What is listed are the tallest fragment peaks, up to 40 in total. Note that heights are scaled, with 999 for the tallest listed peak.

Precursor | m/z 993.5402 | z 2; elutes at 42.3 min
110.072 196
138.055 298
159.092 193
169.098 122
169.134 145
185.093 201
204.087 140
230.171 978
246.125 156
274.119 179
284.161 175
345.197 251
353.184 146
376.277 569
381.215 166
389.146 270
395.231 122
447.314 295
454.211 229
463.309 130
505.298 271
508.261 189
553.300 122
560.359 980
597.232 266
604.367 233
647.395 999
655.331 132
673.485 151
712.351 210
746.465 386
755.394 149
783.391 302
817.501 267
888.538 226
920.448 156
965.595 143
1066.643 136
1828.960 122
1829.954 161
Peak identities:
110.072 Imm-H
230.171 intact tag
345.197 b1
376.277 y1
447.314 y2
508.261 b2
655.331 b3
673.485 y4
712.351 b4
755.394 a5
783.391 b5
920.448 b6
965.595 y6
1066.643 y7
Rank 1: (tmt)-DYFGAHTYELLAK(tmt) (confident, 99%)
PTMs: a TMT 6/10/11-plex tag on the N-terminus and a TMT 6/10/11-plex tag on K13
Precursor error: -0.3 ppm
Share of listed intensity explained: 37%
Protein: 6-phosphogluconate dehydrogenase, decarboxylating (PGD, P52209)
Protein positions: 448-460
Species: Homo sapiens
Measured neutral mass: 1985.066 Da

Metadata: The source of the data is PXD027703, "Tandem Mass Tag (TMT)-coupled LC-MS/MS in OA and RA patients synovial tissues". Species of origin: Homo sapiens. Experimental condition: run type: fraction series; material: synovial tissue; mixed groups: rheumatoid arthritis pools and osteoarthritis pools; extract: high pH reversed-phase peptide fraction. Protein cleavage by trypsin. Measured on Q Exactive (HCD).